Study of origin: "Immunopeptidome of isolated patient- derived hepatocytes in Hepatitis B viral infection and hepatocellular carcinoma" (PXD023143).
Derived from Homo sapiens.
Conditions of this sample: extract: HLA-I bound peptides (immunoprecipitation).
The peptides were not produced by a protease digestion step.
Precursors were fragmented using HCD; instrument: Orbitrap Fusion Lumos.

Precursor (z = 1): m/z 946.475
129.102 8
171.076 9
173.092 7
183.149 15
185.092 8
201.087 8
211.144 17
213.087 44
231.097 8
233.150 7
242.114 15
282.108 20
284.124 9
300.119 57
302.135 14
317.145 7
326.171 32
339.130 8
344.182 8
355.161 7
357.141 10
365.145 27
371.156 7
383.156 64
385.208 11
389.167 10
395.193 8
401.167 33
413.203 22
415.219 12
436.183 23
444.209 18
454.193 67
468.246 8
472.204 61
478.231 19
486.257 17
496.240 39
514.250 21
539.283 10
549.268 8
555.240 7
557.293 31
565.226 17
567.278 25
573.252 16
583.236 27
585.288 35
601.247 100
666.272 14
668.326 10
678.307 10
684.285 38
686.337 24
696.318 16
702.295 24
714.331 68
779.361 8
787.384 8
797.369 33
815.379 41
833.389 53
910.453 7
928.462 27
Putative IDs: {"IPDSTAETL": 0.99}
Mods: none; Calculated monoisotopic mass: 945.4655 Da; From protein: Liprin-beta-1 (PPFIBP1, Q86W92); Position in protein: 74-82; Precursor neutral mass: 945.468 Da; Order taken from the database: none
Peak identities:
  233.15 y2+
  833.39 y8+
  211.14 b2+
  326.17 b3+
  413.20 b4+
  514.25 b5+
  585.29 b6+
  714.33 b7+
  815.38 b8+
  344.18 y3-H2O+
  415.22 y4-H2O+
  395.19 b4-H2O+
  496.24 b5-H2O+
  567.28 b6-H2O+
  696.32 b7-H2O+
  797.37 b8-H2O+
  183.15 a2+
  385.21 a4+
  486.26 a5+
  557.29 a6+
  686.34 a7+
  787.38 a8+
  928.46 prec-H2O+
  282.11 internal PDS-H2O
  284.12 internal TAE-H2O
  300.12 internal PDS
  302.14 internal TAE
  389.17 internal STAE
  401.17 internal PDST
  472.20 internal PDSTA
  601.25 internal PDSTAE